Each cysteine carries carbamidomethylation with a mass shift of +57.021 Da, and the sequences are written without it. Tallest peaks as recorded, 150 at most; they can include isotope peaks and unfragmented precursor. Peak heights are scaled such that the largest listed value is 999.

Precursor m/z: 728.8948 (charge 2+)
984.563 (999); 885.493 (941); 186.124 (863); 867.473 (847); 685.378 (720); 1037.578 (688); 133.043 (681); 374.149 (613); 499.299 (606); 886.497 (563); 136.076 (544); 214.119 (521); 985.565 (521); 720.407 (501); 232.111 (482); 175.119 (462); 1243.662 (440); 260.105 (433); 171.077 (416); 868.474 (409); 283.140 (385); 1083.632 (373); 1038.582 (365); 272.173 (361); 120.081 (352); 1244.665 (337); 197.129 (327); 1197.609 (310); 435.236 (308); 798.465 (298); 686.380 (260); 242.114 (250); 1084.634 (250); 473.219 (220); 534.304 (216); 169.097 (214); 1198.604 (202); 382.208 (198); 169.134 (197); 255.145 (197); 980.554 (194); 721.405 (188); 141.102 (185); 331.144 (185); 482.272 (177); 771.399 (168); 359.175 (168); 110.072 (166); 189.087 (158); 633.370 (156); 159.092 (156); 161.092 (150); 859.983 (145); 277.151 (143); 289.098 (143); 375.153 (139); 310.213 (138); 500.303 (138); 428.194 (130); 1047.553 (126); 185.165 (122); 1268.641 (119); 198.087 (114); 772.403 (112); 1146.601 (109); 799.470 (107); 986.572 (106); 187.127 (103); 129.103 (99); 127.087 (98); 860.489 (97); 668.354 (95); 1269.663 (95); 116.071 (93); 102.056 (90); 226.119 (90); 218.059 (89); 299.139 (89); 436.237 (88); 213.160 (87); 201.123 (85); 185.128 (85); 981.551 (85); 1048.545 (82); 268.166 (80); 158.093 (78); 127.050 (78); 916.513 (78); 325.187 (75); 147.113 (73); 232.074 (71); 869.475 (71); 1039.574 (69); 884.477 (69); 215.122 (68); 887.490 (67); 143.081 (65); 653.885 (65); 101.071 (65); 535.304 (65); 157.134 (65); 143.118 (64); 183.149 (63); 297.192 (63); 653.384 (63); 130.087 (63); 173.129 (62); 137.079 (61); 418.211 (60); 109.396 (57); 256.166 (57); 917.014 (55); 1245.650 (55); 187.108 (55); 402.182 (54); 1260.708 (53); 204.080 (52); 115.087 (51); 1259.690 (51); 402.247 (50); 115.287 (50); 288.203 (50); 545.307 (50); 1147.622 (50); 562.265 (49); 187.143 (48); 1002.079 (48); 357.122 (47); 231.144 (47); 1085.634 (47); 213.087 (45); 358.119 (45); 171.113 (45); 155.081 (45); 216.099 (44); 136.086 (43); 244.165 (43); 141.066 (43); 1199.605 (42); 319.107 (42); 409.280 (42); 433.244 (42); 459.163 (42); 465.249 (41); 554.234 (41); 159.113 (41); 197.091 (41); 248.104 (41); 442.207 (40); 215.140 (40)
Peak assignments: y1+ +R = 175.119, y4+ +GAV = 402.247, y5+ +P = 499.299, y6+ +W = 685.378, y7+ +I = 798.465, y8+ +S = 885.493, y9+ +V = 984.563, y10+ +V = 1083.632, y11+ +C = 1243.662, b2+ +NV = 214.119, b3+ +C = 374.149, b4+ +V = 473.219, y1-NH3+ = 158.093, y5-NH3+ = 482.272, y6-NH3+ = 668.354, b2-NH3+ = 197.091, b3-NH3+ = 357.122, a2+ = 186.124, PGA internal = 226.119, PGAV internal = 325.187, VCV internal = 359.175, imm. C(cam) = 133.043, imm. W = 159.092, a2+ iso1 = 187.127, b2+ iso1 = 215.122, b3+ iso1 = 375.153, y5+ iso1 = 500.303, y6+ iso1 = 686.380, y7+ iso1 = 799.470, y8+ iso1 = 886.497, y9+ iso1 = 985.565, y9+ iso2 = 986.572, y10+ iso1 = 1084.634, y10+ iso2 = 1085.634, y11+ iso1 = 1244.665
Peptide: NVCVVSIWPGAVR [99%]
Calculated monoisotopic mass: 1455.7657 Da | Error: +6.4 ppm | Bonds covered: 9 of 12 | Neutral mass: 1455.775 Da
Likely also present: TSACGLFSVVYPR [z=2] - b2+ = 189.087, y2+ = 272.173, y3+ = 435.236, y4+ = 534.304, y5+ = 633.370, y6+ = 720.407, y7+ = 867.473, y8+ = 980.554, y9+ = 1037.578, y10+ = 1197.609, y11+ = 1268.641

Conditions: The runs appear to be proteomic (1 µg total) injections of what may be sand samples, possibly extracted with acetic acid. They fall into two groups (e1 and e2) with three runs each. Cleavage enzyme: trypsin. Fragmentation was carried out by HCD.